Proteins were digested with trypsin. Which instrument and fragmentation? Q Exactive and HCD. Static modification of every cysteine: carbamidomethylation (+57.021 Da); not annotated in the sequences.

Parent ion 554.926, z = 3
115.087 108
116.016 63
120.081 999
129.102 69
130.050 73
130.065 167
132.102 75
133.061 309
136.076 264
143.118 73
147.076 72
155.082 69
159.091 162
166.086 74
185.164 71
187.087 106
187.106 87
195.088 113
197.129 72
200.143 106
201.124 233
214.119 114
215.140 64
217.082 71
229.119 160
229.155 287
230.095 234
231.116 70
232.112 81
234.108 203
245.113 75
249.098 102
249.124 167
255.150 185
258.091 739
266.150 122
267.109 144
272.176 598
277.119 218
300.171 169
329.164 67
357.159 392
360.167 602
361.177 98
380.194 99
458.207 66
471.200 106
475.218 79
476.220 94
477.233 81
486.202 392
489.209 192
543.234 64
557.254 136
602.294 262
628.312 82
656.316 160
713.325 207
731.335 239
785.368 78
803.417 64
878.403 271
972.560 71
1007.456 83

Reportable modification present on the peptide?
Nope.

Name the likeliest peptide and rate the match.
WIPCVEFELEHGF [very high]

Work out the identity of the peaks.
120.081 -> immonium F, 159.091 -> immonium W, 166.086 -> y1, 272.176 -> a2, 300.171 -> b2, 357.159 -> int PCV, 360.167 -> y3, 380.194 -> int LEH, 471.200 -> y4-H2O, 486.202 -> int PCVE, 489.209 -> y4, 557.254 -> b4, 602.294 -> y5, 713.325 -> y6-H2O, 731.335 -> y6, 785.368 -> b6, 878.403 -> y7, 1007.456 -> y8

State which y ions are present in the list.
y1, y3, y4, y5, y6, y7 and y8.

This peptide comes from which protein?
Ribulose bisphosphate carboxylase small subunit 2B, chloroplastic (RBCS-2B, P10797, Arabidopsis thaliana), residues 93 to 105; number of other genes with the same peptide: 4.